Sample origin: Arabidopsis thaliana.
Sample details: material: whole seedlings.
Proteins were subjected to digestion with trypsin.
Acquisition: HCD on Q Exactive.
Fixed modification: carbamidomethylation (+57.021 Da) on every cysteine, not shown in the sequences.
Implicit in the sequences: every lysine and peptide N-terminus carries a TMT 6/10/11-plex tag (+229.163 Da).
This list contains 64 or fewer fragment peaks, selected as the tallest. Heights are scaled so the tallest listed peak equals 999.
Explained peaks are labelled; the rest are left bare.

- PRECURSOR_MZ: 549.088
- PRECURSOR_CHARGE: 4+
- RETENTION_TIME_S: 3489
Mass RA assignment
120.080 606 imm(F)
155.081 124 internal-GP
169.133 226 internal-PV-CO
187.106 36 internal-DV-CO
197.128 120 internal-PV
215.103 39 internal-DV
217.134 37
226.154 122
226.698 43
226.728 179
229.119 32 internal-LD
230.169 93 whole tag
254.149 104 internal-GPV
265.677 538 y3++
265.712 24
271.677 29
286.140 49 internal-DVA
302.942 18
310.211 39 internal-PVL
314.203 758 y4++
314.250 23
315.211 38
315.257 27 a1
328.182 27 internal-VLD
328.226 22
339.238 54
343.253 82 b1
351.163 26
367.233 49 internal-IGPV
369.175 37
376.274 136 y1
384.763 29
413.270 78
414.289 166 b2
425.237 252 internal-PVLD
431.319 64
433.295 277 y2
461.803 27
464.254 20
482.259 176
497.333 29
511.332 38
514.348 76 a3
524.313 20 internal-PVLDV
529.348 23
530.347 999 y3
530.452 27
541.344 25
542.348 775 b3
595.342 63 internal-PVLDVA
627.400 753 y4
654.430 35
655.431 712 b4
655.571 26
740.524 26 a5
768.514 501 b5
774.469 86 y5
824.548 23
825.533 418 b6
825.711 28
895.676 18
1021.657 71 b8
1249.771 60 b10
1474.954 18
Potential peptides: {"IAQIIGPVLDVAFPPGK": 0.99}
Chemical formula: C99[13C]8H175N21[15N]2O25
Calculated mass: 2192.3339 Da
Explained intensity: 86%
Backbone bonds with an ion: 13 of 16
Organism: Arabidopsis thaliana